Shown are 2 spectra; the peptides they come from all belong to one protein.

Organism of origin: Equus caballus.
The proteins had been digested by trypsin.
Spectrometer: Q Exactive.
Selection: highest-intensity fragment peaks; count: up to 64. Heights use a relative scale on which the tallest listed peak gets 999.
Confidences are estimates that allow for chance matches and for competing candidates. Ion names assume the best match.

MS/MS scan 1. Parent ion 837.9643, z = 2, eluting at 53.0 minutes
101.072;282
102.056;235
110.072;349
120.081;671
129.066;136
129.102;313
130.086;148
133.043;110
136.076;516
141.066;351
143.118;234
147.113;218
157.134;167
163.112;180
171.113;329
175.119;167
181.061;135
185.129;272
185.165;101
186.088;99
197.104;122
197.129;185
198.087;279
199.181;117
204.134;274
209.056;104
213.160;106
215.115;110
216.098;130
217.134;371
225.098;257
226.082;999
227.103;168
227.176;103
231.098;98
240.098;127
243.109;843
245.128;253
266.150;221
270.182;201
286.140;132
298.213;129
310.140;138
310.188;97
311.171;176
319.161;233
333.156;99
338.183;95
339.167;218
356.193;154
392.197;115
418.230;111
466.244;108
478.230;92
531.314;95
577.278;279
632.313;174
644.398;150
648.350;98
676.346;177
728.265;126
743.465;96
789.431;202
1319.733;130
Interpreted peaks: {"101.072": "imm Q", "120.081": "imm F", "129.102": "y1-H2O", "130.086": "y1-NH3", "147.113": "y1", "186.088": "b1", "204.134": "y2", "215.115": "a2", "225.098": "b2-H2O", "226.082": "b2-NH3", "243.109": "b2", "319.161": "y3", "333.156": "int FGQ", "338.183": "b3-H2O", "339.167": "b3-NH3", "356.193": "b3", "392.197": "int PFF", "418.230": "y4", "531.314": "y5", "577.278": "int PFFGQ", "644.398": "y6", "676.346": "int PFFGQV", "743.465": "y7", "1319.733": "y12"}
Ranked matches:
1. (+57.02)-QGIPFFGQVLLVDGK: high, 85%
2. anything else: very low, 15%

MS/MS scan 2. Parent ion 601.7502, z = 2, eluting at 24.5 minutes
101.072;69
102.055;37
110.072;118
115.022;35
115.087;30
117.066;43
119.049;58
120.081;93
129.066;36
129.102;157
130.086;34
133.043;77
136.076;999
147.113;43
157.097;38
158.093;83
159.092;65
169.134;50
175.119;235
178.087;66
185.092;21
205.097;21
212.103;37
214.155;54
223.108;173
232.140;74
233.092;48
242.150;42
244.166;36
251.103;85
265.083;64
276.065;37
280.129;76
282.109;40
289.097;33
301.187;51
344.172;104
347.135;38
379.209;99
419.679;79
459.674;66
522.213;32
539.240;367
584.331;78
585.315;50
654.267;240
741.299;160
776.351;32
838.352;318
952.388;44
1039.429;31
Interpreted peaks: {"120.081": "imm F", "133.043": "imm C(cam)", "136.076": "imm Y", "157.097": "int PS-CO", "158.093": "y1-NH3", "175.119": "y1", "185.092": "int PS", "205.097": "int FG", "212.103": "int NP", "223.108": "a2", "232.140": "y2", "233.092": "b2-H2O", "251.103": "b2", "276.065": "int N(+0.98)C(+57.02)", "347.135": "b3-H2O", "379.209": "y3", "419.679": "y7++", "522.213": "y4-NH3", "539.240": "y4", "654.267": "y5", "741.299": "y6", "838.352": "y7", "952.388": "y8", "1039.429": "y9"}
Ranked matches:
1. YSNPSN(+0.98)C(+57.02)FGR: very high, 99%

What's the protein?
Alpha-2-macroglobulin (A2M, F6RI47).

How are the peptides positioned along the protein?
YSNPSNCFGR (272-281), QGIPFFGQVLLVDGK (361-375).

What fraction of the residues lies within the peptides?
Sequence coverage is 2% (25 of 1476 residues).